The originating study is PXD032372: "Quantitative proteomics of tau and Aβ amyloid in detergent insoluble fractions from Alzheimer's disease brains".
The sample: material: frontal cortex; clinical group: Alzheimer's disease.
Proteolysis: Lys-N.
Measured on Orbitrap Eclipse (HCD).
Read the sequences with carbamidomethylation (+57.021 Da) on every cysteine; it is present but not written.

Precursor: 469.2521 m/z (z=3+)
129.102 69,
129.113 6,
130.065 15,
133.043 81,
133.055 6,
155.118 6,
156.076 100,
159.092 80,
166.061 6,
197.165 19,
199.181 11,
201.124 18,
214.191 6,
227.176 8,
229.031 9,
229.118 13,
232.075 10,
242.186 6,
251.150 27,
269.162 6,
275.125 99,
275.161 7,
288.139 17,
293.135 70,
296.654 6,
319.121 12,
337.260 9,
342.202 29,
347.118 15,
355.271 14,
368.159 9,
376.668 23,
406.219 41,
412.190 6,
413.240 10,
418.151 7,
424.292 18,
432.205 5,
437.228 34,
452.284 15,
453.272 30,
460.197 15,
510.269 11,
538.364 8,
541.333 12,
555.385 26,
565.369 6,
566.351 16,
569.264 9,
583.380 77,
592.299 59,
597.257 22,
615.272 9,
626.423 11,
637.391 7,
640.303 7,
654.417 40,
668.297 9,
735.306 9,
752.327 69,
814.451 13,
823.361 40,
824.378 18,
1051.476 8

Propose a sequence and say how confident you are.
KLLDIACWIHH
Reliability: almost certain, 99%

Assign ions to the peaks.
* 133.04 = immonium C(cam)
* 156.08 = y1+
* 159.09 = immonium W
* 199.18 = int. LL-CO
* 201.12 = int. LD-CO
* 214.19 = a2+
* 227.18 = int. LL
* 229.12 = int. LD
* 232.08 = int. AC
* 242.19 = b2+
* 251.15 = int. IH
* 275.13 = y2-H2O+
* 293.14 = y2+
* 296.65 = y4++
* 319.12 = int. CW-CO
* 337.26 = b3-H2O+
* 342.20 = int. LLD
* 347.12 = int. CW
* 355.27 = b3+
* 376.67 = y5++
* 406.22 = y3+
* 412.19 = y6++
* 413.24 = int. LDIA
* 418.15 = int. ACW
* 437.23 = int. WIH
* 452.28 = b4-H2O+
* 453.27 = b4-NH3+
* 555.39 = a5+
* 565.37 = b5-H2O+
* 566.35 = b5-NH3+
* 583.38 = b5+
* 592.30 = y4+
* 597.26 = int. CWIH
* 626.42 = a6+
* 637.39 = b6-NH3+
* 654.42 = b6+
* 752.33 = y5+
* 814.45 = b7+
* 823.36 = y6+
* 1051.48 = y8+

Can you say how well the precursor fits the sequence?
By calculation the m/z is 469.2518, which means an error of +0.6 ppm.

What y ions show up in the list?
y1, y2, y3, y4, y5, y6 and y8.